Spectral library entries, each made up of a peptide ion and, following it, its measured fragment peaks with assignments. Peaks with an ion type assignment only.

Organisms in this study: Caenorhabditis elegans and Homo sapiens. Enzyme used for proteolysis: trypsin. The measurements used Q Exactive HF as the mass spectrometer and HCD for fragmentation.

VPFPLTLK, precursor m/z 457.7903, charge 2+
70.066	711 [imm(P)]
72.082	569 [imm(V)]
74.061	53 [imm(T)]
84.081	176 [imm(K-NH3)]
86.097	999 [imm(L/I)]
120.081	408 [imm(F)]
129.102	215 [y1-H2O]
130.087	171 [y1-NH3]
147.113	303 [y1]
169.134	158 [a2]
183.149	121 [internal PL-CO]
187.144	49 [internal LT-CO]
197.129	154 [b2]
211.144	110 [internal PL]
215.139	95 [internal LT]
217.134	431 [internal PF-CO]
245.128	204 [internal PF]
260.198	92 [y2]
286.193	41 [y5 2+]
294.183	58 [internal PLT-H2O]
312.193	61 [internal PLT]
361.243	67 [y3]
408.258	108 [y7 2+]
441.246	45 [b4]
571.383	387 [y5]
718.461	80 [y6]
815.497	37 [y7]
Assignment confidence: confident, 99%

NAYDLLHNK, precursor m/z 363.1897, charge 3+
84.081	268 [imm(K-NH3)]
86.097	662 [imm(L/I)]
87.056	308 [a1]
88.040	109 [imm(D)]
110.072	465 [imm(H)]
129.102	207 [y1-H2O]
130.086	99 [y1-NH3]
136.076	999 [imm(Y)]
147.113	134 [y1]
158.093	280 [a2]
169.061	142 [b2-NH3]
186.087	69 [b2]
199.611	78 [y3 2+]
201.124	535 [internal DL-CO]
229.118	159 [internal DL]
244.129	47 [y2-NH3]
251.104	72 [internal YD-CO]
251.150	133 [internal LH]
252.109	173 [internal HN]
256.154	77 [y4 2+]
261.156	342 [y2]
279.097	110 [internal YD]
312.695	164 [y5 2+]
350.135	42 [internal AYD]
361.205	57 [y6-H2O 2+]
365.194	42 [internal LHN]
370.209	316 [y6 2+]
381.187	64 [y3-NH3]
398.215	441 [y3]
479.260	69 [internal DLLH]
511.300	291 [y4]
624.386	70 [y5]
739.407	111 [y6]
Assignment confidence: confident, 99%

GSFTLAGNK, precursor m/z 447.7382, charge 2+
84.081	176 [imm(K-NH3)]
86.097	354 [imm(L/I)]
87.056	32 [imm(N)]
117.066	85 [a2]
120.081	999 [imm(F)]
129.102	403 [y1-H2O]
130.087	230 [y1-NH3]
145.061	57 [b2]
147.113	400 [y1]
157.133	33 [internal LA-CO]
185.130	32 [internal LA]
187.144	32 [internal TL-CO]
215.139	53 [internal TL]
261.155	47 [y2]
274.119	33 [b3-H2O]
318.179	87 [y3]
389.213	131 [y4]
502.299	85 [y5]
603.351	122 [y6]
750.425	38 [y7]
Assignment confidence: confident, 99%

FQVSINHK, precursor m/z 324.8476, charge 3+
72.081	142 [imm(V)]
84.045	22 [imm(Q-NH3)]
84.081	71 [imm(K-NH3)]
86.097	175 [imm(L/I)]
87.056	14 [imm(N)]
101.071	16 [imm(Q)]
110.072	91 [imm(H)]
120.081	999 [imm(F)]
129.102	51 [y1-H2O]
130.086	36 [y1-NH3]
147.113	49 [y1]
159.113	20 [internal VS-CO]
173.129	61 [internal SI-CO]
183.113	157 [internal SI-H2O]
187.108	19 [internal VS]
200.139	48 [internal QV-CO]
201.123	10 [internal SI]
224.114	14 [internal NH-CO]
228.134	10 [internal QV]
252.109	65 [internal NH]
259.107	23 [b2-NH3]
266.161	31 [y2-H2O]
276.134	74 [b2]
284.172	59 [y2]
291.156	10 [y5-NH3 2+]
299.669	42 [y5 2+]
349.202	11 [y6 2+]
375.204	11 [b3]
380.204	10 [y3-H2O]
381.188	39 [y3-NH3]
398.215	73 [y3]
404.228	20 [y7-H2O 2+]
404.721	25 [y7-NH3 2+]
452.223	16 [internal SINH]
511.297	21 [y4]
581.306	23 [y5-NH3]
598.332	85 [y5]
Assignment confidence: confident, 99%